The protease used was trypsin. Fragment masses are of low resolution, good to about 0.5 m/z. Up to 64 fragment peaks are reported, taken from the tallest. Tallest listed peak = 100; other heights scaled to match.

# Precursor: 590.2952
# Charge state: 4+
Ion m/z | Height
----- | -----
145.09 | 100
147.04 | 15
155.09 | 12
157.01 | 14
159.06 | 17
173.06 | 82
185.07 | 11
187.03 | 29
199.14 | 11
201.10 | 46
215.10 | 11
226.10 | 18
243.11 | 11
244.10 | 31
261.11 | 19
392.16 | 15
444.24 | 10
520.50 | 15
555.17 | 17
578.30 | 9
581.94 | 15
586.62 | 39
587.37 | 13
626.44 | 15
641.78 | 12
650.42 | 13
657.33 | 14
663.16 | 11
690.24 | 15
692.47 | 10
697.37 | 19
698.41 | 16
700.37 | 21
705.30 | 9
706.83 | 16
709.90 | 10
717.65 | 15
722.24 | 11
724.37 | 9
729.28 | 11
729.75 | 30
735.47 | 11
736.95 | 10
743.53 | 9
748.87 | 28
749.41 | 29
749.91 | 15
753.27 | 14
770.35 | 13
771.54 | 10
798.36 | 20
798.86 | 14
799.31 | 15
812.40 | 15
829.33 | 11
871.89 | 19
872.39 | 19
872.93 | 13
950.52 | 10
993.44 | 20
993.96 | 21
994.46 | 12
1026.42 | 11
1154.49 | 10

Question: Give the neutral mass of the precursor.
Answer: It comes to 2357.152 Da, via (m/z − 1.00728) × 4.

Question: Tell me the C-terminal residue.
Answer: Lysine (K).

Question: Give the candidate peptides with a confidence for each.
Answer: TAAENEFVTLKKDVDAAYMNK
Confidence: high, 99%
Other possibilities: none found

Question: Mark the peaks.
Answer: 145.09: a2, 147.04: y1, 155.09: b2-H2O, 173.06: b2, 226.10: b3-H2O, 243.11: y2-H2O, 244.10: b3, 261.11: y2, 392.16: y3, 555.17: y4, 581.94: y15 3+, 641.78: y11 2+, 697.37: y6, 724.37: b13 2+, 729.75: y19 3+, 748.87: y13 2+, 798.36: y14 2+, 812.40: y7, 871.89: y15 2+, 993.96: y17 2+, 1026.42: y9, 1154.49: y10